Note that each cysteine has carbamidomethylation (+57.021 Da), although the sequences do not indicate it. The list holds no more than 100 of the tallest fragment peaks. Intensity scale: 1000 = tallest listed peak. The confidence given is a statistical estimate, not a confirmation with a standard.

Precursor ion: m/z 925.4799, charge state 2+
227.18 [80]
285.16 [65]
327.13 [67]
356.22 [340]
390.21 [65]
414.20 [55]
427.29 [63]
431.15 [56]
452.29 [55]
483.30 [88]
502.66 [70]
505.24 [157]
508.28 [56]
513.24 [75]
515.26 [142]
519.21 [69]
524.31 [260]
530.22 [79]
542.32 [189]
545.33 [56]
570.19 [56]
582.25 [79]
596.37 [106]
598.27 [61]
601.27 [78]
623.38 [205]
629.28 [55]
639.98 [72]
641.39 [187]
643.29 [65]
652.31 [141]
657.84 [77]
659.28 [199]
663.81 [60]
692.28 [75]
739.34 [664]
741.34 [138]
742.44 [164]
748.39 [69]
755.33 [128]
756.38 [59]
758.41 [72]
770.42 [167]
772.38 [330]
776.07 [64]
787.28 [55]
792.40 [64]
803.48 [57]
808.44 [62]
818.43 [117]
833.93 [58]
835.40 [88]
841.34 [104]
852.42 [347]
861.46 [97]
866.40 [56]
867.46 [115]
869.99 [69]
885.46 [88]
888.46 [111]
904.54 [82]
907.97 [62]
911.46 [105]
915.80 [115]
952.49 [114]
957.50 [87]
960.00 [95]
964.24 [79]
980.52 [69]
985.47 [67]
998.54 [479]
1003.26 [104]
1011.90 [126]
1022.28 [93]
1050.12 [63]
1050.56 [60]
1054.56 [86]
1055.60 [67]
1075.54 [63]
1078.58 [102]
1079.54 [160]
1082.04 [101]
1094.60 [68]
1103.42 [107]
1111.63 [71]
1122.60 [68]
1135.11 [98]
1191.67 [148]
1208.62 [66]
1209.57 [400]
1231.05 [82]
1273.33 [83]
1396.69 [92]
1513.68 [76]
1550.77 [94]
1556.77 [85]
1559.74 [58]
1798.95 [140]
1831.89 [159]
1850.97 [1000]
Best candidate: ILEVSVEDIISFDSQR [0.99]
Calculated monoisotopic mass: 1848.9469 Da
Mass error: -0.9 ppm
Explained intensity: 35%
Cleavages seen: 11 of 15
Order not shown by the fragments: V4-S5, S14-R16
Identified fragments: 390.21 y3, 505.24 y4, 652.31 y5, 739.34 y6, 852.42 y7, 1209.57 y10, 227.18 b2, 356.22 b3, 542.32 b5, 641.39 b6, 770.42 b7, 885.46 b8, 998.54 b9, 1111.63 b10, 835.40 y7-NH3, 524.31 b5-H2O, 623.38 b6-H2O, 867.46 b8-H2O, 980.52 b9-H2O, 742.44 a7

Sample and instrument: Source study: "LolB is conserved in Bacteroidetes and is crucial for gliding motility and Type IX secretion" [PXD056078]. Biological source: Flavobacterium johnsoniae. The proteins had been digested by trypsin. Spectra from timsTOF Pro.